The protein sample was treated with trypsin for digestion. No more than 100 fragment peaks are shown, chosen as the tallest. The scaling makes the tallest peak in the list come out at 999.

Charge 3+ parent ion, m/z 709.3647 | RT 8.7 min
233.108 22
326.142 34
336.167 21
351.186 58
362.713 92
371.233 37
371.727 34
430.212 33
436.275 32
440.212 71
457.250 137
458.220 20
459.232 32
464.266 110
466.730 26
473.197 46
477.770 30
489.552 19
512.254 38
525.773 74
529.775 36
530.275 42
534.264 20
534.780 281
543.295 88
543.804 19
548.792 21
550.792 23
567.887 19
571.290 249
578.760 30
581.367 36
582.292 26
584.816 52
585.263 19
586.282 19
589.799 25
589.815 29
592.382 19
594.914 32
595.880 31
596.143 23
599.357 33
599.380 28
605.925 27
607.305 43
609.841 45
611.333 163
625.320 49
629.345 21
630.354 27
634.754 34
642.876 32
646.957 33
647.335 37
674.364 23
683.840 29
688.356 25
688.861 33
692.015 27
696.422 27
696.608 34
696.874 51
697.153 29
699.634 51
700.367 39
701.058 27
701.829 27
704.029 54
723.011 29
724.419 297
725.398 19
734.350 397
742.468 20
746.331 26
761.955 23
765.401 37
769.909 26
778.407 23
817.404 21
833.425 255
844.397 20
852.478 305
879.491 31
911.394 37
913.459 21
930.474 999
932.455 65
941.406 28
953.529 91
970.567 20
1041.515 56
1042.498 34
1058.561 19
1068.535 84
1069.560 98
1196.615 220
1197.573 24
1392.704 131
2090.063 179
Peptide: RGHIFLQTDQPVYNPGQR, firm
Modifications: none
Chemical formula: C94H144N30O27
Theoretical neutral mass: 2125.0817 Da
Precursor error: -4.4 ppm
Explained intensity: 67%
Neutral mass: 2125.072 Da
Stretches of unproven order: R1-H3, P15-R18
Fragment annotation: 457.250 [y(4)+] | 571.290 [y(5)+] | 734.350 [y(6)+] | 833.425 [y(7)+] | 930.474 [y(8)+] | 529.775 [y(9)++] | 701.829 [y(12)++] | 351.186 [b(3)+] | 464.266 [b(4)+] | 611.333 [b(5)+] | 724.419 [b(6)+] | 362.713 [b(6)++] | 852.478 [b(7)+] | 953.529 [b(8)+] | 1068.535 [b(9)+] | 534.780 [b(9)++] | 1196.615 [b(10)+] | 647.335 [b(11)++] | 1392.704 [b(12)+] | 696.874 [b(12)++] | 778.407 [b(13)++] | 913.459 [y(8)-NH3+] | 1041.515 [y(9)-NH3+] | 578.760 [y(10)-NH3++] | 525.773 [b(9)-H2O++] | 589.799 [b(10)-H2O++] | 688.356 [b(12)-NH3++] | 436.275 [a(4)+] | 696.422 [a(6)+] | 440.212 [int. DQPV] | 458.220 [int. LQTD] | 473.197 [int. QTDQ] | 530.275 [y(9)++ M+1] | 688.861 [b(12)-NH3++ M+1]